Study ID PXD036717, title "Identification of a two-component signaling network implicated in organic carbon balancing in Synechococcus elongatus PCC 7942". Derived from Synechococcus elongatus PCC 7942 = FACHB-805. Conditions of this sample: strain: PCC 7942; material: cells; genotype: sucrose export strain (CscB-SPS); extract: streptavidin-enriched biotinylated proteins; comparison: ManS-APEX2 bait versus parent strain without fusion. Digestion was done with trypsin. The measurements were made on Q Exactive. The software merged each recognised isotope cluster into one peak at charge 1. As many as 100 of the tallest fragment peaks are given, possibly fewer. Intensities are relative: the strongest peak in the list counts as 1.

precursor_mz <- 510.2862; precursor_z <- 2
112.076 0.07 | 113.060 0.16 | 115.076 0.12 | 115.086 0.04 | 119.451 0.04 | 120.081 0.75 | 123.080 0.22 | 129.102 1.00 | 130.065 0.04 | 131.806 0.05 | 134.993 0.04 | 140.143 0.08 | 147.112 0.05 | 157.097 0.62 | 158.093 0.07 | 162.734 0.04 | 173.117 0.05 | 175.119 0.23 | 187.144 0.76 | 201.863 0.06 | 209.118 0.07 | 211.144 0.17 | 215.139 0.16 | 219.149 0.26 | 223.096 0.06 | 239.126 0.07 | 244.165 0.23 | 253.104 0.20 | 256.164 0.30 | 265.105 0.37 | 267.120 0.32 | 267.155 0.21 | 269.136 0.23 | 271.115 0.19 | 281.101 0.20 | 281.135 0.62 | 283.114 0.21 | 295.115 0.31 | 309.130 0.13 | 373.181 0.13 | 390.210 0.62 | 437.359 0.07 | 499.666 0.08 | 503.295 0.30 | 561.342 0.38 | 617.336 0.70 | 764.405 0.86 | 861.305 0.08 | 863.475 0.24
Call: GVVFNITGGR
Confidence in the match: 0.99
Calculated mass: 1018.5560 Da | Cleavages seen: 6 of 9 | Protein: Cell division protein FtsZ (ftsZ, O85785) | Location: 285-294 | Taxon: Synechococcus elongatus | Neutral mass: 1018.558 Da | Stretches of unproven order: G1-V2, T7-G9
Interpreted peaks: 129.102 [a2+] | 764.405 [y7+] | 187.144 [int. IT-CO] | 120.081 [imm F] | 617.336 [y6+] | 157.097 [b2+] | 390.210 [y4+] | 503.295 [y5+] | 256.164 [b3+] | 863.475 [y8+] | 175.119 [y1+] | 215.139 [int. IT] | 373.181 [y4-NH3+] | 158.093 [y1-NH3+]